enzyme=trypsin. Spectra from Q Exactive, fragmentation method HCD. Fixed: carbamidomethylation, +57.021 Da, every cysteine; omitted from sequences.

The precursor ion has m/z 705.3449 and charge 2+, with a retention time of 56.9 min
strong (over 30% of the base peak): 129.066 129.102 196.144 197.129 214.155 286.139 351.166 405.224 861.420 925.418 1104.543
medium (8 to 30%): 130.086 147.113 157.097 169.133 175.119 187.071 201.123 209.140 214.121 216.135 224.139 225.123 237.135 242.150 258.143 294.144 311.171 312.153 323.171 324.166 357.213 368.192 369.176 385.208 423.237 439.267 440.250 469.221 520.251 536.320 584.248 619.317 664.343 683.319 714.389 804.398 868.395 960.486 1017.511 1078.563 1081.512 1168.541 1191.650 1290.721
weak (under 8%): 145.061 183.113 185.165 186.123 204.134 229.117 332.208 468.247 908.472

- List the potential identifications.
  QISGVGGQVDYMR (0.99)

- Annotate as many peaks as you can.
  {"y1": 175.119, "y3": 469.221, "y4": 584.248, "y5": 683.319, "y7": 868.395, "y8": 925.418, "y10": 1081.512, "y11": 1168.541, "b2": 242.150, "b11": 1104.543, "b2-H2O": 224.139, "b2-NH3": 225.123, "b3-H2O": 311.171, "b3-NH3": 312.153, "b4-H2O": 368.192, "b4-NH3": 369.176, "b5-NH3": 468.247, "a2": 214.155, "int ISG": 258.143, "int ISGV": 357.213}